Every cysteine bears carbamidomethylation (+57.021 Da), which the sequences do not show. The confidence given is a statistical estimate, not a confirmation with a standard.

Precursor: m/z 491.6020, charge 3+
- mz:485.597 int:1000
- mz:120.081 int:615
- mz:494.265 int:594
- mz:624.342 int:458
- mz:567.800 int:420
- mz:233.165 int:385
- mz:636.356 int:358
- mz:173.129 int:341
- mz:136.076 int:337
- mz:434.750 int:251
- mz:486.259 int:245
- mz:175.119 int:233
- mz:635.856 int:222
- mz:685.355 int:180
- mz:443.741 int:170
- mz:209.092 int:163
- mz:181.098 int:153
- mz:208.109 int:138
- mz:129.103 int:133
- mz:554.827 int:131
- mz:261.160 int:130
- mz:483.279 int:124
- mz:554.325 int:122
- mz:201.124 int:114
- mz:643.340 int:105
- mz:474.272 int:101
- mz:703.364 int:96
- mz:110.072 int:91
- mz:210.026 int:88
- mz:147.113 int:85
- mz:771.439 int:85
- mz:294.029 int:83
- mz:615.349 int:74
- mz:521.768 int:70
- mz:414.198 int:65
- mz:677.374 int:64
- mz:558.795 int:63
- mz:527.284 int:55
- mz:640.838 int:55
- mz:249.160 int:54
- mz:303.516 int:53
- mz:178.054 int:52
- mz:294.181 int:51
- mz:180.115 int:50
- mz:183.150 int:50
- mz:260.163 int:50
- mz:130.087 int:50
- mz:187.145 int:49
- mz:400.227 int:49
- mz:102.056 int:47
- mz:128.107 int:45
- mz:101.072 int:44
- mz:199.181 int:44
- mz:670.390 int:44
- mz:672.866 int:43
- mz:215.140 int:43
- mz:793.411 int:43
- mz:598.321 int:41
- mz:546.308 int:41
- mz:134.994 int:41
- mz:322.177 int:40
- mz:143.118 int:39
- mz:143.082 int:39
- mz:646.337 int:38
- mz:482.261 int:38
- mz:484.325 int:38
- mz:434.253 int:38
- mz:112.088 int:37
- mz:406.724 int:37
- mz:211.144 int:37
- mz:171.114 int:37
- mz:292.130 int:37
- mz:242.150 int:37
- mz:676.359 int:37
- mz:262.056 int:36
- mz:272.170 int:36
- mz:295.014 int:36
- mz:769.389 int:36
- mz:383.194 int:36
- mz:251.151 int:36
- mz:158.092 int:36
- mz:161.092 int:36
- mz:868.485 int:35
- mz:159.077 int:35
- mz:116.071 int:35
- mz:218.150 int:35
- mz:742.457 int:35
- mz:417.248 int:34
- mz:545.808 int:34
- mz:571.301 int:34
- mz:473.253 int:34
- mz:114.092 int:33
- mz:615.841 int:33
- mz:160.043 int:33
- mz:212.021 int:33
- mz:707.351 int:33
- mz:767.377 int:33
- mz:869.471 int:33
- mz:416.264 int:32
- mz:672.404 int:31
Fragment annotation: 101.072 [a1] | 102.056 [immonium E] | 112.088 [immonium R-NH3] | 120.081 [immonium F] | 158.092 [y1-NH3] | 175.119 [y1] | 183.150 [int. PL-CO] | 208.109 [b2-H2O] | 209.092 [b2-NH3] | 211.144 [int. PL] | 233.165 [int. LF-CO] | 261.160 [int. LF] | 322.177 [y5²⁺] | 400.227 [y6²⁺] | 406.724 [b7-H2O²⁺] | 417.248 [y3] | 443.741 [y7²⁺] | 485.597 [precursor-H2O³⁺] | 494.265 [y8²⁺] | 558.795 [y9-H2O²⁺] | 567.800 [y9²⁺] | 624.342 [y10²⁺] | 640.838 [b11-H2O²⁺] | 643.340 [y5] | 672.866 [y11²⁺]
Match: QPLFTSRPELER, 99%
Chemical formula: C65H105N19O20 | Calculated monoisotopic mass: 1471.7783 Da | Bonds covered: 9 of 11 | Observed mass: 1471.784 Da | Order not shown by the fragments: P8-E9, L10-E11

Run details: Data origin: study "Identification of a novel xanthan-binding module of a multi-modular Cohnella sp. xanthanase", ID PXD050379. Derived from Cohnella sp. Recorded for this sample: strain: 56 VKM B-36720; genome: JAZDQE000000000; material: culture supernatant (secretome); extract: in-gel tryptic digest. The digestion used trypsin. The fragmentation method was HCD, and the measurements were made on Q Exactive HF.